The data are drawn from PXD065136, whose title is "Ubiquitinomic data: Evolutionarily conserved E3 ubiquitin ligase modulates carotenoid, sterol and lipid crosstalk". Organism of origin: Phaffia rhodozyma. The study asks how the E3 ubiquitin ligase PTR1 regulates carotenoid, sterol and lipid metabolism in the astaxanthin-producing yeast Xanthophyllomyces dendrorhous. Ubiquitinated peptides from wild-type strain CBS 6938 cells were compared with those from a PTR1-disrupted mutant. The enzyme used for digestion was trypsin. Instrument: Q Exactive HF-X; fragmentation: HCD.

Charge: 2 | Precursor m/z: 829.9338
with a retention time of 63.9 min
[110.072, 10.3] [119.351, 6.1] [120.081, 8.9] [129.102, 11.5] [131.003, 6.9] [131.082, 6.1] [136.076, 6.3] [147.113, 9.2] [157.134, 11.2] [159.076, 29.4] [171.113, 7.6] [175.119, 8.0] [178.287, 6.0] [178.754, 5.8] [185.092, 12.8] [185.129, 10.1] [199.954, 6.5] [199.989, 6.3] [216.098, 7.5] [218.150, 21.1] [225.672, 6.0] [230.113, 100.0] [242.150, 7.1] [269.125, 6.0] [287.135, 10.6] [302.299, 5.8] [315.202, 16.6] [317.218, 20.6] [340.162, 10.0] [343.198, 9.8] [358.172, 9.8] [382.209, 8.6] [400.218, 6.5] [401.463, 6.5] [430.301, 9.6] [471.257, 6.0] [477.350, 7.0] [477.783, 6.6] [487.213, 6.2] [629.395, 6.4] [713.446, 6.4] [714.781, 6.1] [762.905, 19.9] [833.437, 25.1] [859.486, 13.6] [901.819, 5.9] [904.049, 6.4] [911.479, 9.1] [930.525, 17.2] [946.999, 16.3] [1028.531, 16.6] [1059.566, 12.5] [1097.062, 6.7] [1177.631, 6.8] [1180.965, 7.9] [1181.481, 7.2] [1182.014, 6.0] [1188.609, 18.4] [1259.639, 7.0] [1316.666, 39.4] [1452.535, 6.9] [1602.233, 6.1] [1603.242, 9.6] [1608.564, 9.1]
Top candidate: SAAIGAEEATEQAIVAK - 0.99
Chemical formula: C70H119N19O27
Calculated mass: 1657.8523 Da
Error: +0.5 ppm
Matched intensity: 54%
Protein: Saccharopine dehydrogenase (A0A0F7SZ29)
Position in protein: 596-612
Species: Phaffia rhodozyma
Neutral mass: 1657.853 Da
Peptide ends: one end was not made by the enzyme
Residues whose order the peaks leave open: S1-A2, T10-E11, Q12-A13
Interpreted peaks: 230.113 -> b3+, 1316.666 -> y13+, 159.076 -> b2+, 218.150 -> y2+, 317.218 -> y3+, 1188.609 -> y11+, 930.525 -> y9+, 315.202 -> a4+, 859.486 -> y8+, 1059.566 -> y10+, 129.102 -> y1-H2O+, 157.134 -> internal-AI-CO, 185.129 -> internal-AI, 343.198 -> b4+, 430.301 -> y4+, 147.113 -> y1+, 382.209 -> b5-H2O+, 171.113 -> internal-IG, 242.150 -> internal-AIG, 1259.639 -> y12+, 400.218 -> b5+, 629.395 -> y6+, 131.082 -> a2+, 471.257 -> b6+